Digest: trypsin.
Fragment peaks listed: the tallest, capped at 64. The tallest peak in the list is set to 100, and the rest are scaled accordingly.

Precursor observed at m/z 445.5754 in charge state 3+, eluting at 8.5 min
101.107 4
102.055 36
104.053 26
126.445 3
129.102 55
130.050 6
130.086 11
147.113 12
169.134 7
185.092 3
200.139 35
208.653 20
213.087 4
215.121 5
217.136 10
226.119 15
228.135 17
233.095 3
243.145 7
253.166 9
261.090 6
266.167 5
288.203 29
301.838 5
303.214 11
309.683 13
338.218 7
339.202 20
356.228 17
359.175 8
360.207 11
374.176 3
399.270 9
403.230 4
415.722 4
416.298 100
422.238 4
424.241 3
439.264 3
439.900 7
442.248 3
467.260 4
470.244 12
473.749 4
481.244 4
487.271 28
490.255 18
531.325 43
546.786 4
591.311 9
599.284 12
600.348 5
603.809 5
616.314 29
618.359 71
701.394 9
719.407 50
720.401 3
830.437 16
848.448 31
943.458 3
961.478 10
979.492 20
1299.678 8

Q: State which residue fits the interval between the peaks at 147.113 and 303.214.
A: The peaks are 156.101 apart, matching arginine (R) with residue mass 156.101.

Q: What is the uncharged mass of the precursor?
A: 1333.704 Da, from (m/z − 1.00728) × 3.

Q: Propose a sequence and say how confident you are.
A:
1. KNLMETSDIRK (confident)

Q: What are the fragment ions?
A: a(1) = 101.107, imm. E = 102.055, imm. M = 104.053, y(1)-H2O = 129.102, y(1)-NH3 = 130.086, y(1) = 147.113, y(3)-NH3++ = 200.139, y(3)++ = 208.653, b(2)-NH3 = 226.119, int. NL = 228.135, int. ME-CO = 233.095, b(2) = 243.145, int. ME = 261.090, y(4)++ = 266.167, y(2) = 303.214, y(5)++ = 309.683, b(3)-H2O = 338.218, b(3)-NH3 = 339.202, b(3) = 356.228, int. NLM = 359.175, y(6)++ = 360.207, int. LME = 374.176, y(3)-NH3 = 399.270, y(7)-H2O++ = 415.722, y(3) = 416.298, prec-NH3+++ = 439.900, b(4)-NH3 = 470.244, y(8)-H2O++ = 481.244, b(4) = 487.271, y(8)++ = 490.255, y(4) = 531.325, y(9)++ = 546.786, b(5)-NH3 = 599.284, y(5)-H2O = 600.348, y(10)++ = 603.809, b(5) = 616.314, y(5) = 618.359, y(6)-H2O = 701.394, y(6) = 719.407, y(7)-H2O = 830.437, y(7) = 848.448, y(8)-H2O = 961.478, y(8) = 979.492

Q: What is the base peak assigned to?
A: The signal at m/z 416.298 corresponds to y(3), namely the last 3 residues (IRK), charge 1+.

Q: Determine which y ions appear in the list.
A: y1, y2, y3, y4, y5, y6, y7, y8, y9 and y10.

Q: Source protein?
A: Fatty acid synthase subunit alpha (SMACR_00841, A0A8S8ZM27), residues 470 to 480.